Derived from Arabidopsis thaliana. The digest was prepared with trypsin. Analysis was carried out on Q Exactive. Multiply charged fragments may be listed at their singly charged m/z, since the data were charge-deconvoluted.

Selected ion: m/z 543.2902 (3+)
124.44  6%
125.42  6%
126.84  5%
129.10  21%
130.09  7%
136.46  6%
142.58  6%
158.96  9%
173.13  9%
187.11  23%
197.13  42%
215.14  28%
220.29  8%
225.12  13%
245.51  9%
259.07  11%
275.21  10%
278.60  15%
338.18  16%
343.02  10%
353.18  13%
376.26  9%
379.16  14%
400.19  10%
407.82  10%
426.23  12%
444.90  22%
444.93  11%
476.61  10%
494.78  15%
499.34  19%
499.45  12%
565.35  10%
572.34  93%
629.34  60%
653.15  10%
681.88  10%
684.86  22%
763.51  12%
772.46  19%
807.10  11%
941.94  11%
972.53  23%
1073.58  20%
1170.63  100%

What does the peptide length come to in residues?
It contains 15 residues.

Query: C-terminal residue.
That is lysine (K).

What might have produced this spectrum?
ELQSPTAESLPAEKK (prob. 0.99)

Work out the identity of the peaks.
mz,ion
275.21,y2
572.34,y5
772.46,y7
972.53,y9
1073.58,y10
1170.63,y11
629.34,y12++
129.10,y1-H2O
130.09,y1-NH3
684.86,y13-NH3++
225.12,b2-H2O
353.18,b3-H2O
215.14,a2
426.23,int. LQSP

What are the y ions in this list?
y2, y5, y7, y9, y10, y11 and y12.

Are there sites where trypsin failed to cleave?
n = 1; after K14.

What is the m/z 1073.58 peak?
The ion at m/z 1073.58 is y10, corresponding to the last 10 residues (TAESLPAEKK), charge 1+.

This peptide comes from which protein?
Signal recognition particle subunit SRP68 (At5g61970, A0A654GEA1), residues 294 to 308; number of other genes with the same peptide: 1.